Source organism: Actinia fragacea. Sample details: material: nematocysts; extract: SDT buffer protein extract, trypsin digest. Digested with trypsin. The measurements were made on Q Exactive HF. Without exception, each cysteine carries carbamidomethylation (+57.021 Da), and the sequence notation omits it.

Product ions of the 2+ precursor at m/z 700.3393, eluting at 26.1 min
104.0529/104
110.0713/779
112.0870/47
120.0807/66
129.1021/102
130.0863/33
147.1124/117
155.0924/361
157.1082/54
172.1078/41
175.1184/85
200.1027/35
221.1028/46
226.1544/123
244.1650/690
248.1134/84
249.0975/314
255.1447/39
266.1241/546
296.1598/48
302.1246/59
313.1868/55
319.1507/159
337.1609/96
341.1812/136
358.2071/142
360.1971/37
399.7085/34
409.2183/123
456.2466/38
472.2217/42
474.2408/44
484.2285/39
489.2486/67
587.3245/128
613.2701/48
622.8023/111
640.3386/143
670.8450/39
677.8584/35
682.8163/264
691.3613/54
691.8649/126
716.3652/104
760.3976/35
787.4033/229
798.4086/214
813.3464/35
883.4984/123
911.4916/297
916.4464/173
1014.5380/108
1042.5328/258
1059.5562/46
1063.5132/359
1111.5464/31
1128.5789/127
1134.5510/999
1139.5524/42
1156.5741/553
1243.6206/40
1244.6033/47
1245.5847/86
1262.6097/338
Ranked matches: {"HQAFEAELNANR": "99%"}
Molecular formula: C59H90N20O20
Share of listed intensity explained: 51%
Bonds covered: 10 of 11
Protein: Spectrin alpha chain, non-erythrocytic 1-like (LOC116308157, A0A6P8J9G7)
Location: 617-628
Precursor neutral mass: 1398.664 Da
Peak labels: H immonium (110.07); R-NH3 immonium (112.09); F immonium (120.08); y1-H2O (157.11); int. QA-CO (172.11); y1 (175.12); int. QA (200.10); b2-H2O (248.11); b2-NH3 (249.10); b2 (266.12); b3-H2O (319.15); b3 (337.16); y3 (360.20); y4 (474.24); b4 (484.23); y5 (587.32); b5 (613.27); y11-H2O 2+ (622.80); y6 (716.37); y7 (787.40); b7 (813.35); y8 (916.45); y9 (1063.51); y10 (1134.55); y11-H2O (1244.60); y11-NH3 (1245.58); y11 (1262.61)
Looks chimeric with: RPISADSAIMNPK/2 at m/z 700.37, with y1 (147.11); y2 (244.17); y3 (358.21); y4 (489.25); b6 (640.34); y7 (760.40); b8 (798.41); b9 (911.49); b10 (1042.53); b11 (1156.57)